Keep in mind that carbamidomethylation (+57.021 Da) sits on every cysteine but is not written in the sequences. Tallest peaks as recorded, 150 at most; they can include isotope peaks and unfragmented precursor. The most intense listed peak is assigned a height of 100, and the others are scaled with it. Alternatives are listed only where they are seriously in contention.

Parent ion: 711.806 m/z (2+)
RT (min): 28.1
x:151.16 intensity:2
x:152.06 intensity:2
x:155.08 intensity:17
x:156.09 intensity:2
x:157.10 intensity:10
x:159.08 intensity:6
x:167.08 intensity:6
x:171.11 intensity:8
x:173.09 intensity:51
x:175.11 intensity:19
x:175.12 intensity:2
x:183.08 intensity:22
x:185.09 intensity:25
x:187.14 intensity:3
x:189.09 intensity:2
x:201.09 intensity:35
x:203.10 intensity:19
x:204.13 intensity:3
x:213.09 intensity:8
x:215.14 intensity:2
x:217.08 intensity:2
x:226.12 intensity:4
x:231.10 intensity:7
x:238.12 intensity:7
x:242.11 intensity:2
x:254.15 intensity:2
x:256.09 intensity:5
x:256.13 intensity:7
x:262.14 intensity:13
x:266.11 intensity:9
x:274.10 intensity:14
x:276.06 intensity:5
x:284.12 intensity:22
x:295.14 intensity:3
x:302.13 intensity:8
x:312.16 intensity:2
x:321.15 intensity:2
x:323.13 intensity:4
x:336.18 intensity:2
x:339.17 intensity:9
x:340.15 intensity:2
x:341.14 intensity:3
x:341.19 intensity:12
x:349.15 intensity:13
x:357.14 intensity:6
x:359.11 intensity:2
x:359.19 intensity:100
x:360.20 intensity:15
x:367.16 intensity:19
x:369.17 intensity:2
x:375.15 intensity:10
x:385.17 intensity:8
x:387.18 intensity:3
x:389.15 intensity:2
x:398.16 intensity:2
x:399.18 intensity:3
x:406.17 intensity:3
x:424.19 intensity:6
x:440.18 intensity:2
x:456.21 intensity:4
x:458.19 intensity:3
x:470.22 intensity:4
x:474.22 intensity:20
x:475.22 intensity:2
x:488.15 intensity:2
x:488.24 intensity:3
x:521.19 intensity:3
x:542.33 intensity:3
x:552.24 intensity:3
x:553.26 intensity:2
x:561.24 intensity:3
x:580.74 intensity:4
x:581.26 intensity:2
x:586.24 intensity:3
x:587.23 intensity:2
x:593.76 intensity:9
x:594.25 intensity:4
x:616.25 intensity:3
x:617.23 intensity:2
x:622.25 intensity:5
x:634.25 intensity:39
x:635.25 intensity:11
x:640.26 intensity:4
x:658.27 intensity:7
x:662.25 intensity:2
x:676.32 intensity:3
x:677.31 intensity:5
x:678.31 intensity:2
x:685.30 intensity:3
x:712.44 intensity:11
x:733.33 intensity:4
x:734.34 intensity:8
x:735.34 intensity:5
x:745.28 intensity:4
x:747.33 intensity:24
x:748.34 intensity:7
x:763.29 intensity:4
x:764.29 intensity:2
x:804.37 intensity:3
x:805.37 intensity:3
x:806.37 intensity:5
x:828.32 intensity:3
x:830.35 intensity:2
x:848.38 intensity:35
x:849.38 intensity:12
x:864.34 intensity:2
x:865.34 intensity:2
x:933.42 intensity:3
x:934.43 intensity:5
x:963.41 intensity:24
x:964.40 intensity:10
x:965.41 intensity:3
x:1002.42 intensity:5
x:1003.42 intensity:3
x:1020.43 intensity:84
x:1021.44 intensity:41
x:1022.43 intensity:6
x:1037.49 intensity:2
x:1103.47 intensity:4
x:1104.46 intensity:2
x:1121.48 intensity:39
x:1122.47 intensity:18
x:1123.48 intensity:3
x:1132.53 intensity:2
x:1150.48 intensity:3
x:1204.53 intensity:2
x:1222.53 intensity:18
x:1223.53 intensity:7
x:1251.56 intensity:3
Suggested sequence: EATTGDTLCDPDK - 99%
Elemental formula: C56H91N15O26S | Share of listed intensity explained: 69% | Bond coverage: 10 of 12 | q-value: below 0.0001 | From protein: Elongation factor G 2 (fusA2, Q1LAN7) | Organism: Cupriavidus metallidurans | Observed mass: 1421.597 Da | Order taken from the database: E1-A2, D12-K13
Matched peaks: int(TG) = 159.08 | a2 = 173.09 | int(TT-CO) = 175.11 | b2-H2O = 183.08 | int(DP-CO) = 185.09 | int(TL-CO) = 187.14 | int(DT-CO) = 189.09 | b2 = 201.09 | int(TT) = 203.10 | int(DP) = 213.09 | int(TL) = 215.14 | int(DT) = 217.08 | int(TGD-H2O) = 256.09 | y2 = 262.14 | int(TGD) = 274.10 | int(CD) = 276.06 | b3-H2O = 284.12 | b3 = 302.13 | y3 = 359.19 | y3+i = 360.20 | int(TTGD) = 375.15 | b4-H2O = 385.17 | y4-H2O = 456.21 | y4 = 474.22 | y4+i = 475.22 | y10-H2O^2 = 552.24 | y10^2 = 561.24 | y5 = 634.25 | y5+i = 635.25 | b7-H2O = 658.27 | y6 = 747.33 | y6+i = 748.34 | y7 = 848.38 | y7+i = 849.38 | y8 = 963.41 | y9-H2O = 1002.42 | y9-H2O+i = 1003.42 | y9 = 1020.43 | y9+i = 1021.44 | y9+2i = 1022.43 | y10-H2O = 1103.47 | y10-NH3 = 1104.46 | y10 = 1121.48 | y10+i = 1122.47 | y10+2i = 1123.48 | y11 = 1222.53 | y11+i = 1223.53

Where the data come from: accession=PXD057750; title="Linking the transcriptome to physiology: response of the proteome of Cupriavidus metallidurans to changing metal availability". The origin of the sample is Cupriavidus metallidurans CH34. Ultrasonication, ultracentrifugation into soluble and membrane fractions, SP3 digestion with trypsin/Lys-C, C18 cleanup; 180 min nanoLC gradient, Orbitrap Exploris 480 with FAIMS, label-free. Conditions of this sample: medium: Tris-buffered mineral salt medium with sodium gluconate. For digestion, trypsin was used. Run on Orbitrap Exploris 480, fragmented with HCD.